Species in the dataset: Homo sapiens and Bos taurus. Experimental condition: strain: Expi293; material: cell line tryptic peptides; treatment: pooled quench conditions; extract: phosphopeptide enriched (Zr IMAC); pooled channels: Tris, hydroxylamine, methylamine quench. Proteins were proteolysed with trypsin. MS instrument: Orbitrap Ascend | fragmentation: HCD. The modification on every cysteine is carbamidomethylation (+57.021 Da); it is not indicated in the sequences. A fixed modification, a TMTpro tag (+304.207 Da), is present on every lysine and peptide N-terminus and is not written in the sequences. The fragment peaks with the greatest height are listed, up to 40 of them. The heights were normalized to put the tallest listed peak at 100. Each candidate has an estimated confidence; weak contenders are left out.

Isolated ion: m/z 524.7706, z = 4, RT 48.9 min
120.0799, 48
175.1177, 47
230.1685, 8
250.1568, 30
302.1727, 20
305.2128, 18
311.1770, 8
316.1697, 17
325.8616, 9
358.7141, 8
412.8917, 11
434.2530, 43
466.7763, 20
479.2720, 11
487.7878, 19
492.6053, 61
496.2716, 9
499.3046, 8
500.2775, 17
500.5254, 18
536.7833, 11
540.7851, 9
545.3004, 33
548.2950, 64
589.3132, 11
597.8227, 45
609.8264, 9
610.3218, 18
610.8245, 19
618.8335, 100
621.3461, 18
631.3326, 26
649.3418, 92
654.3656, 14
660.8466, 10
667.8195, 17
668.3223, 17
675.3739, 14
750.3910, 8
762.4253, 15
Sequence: ENTLFDIHRS(+79.97)PARR (very high)
Mods: phosphorylation on S10
Chemical formula: C81[13C]7H144N27[15N]2O28P
Calculated monoisotopic mass: 2095.0649 Da
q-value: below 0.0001
Neutral mass: 2095.053 Da
Order not fixed by the main ion series: F5-S10, P11-R13
Peak identities: 120.0799 -> imm F, 175.1177 -> y1, 250.1568 -> y4++, 305.2128 -> cleaved tag, 434.2530 -> b1, 487.7878 -> y8-H3PO4++, 499.3046 -> y4, 500.2775 -> precursor-H3PO4++++, 500.5254 -> precursor-H3PO4++++ iso1, 545.3004 -> y9-H3PO4++, 548.2950 -> b2, 618.8335 -> y10-H3PO4++, 621.3461 -> a3, 631.3326 -> b3-H2O, 649.3418 -> b3, 667.8195 -> y10++, 668.3223 -> y10++ iso1, 675.3739 -> y11-H3PO4++, 750.3910 -> b10-H3PO4++, 762.4253 -> b4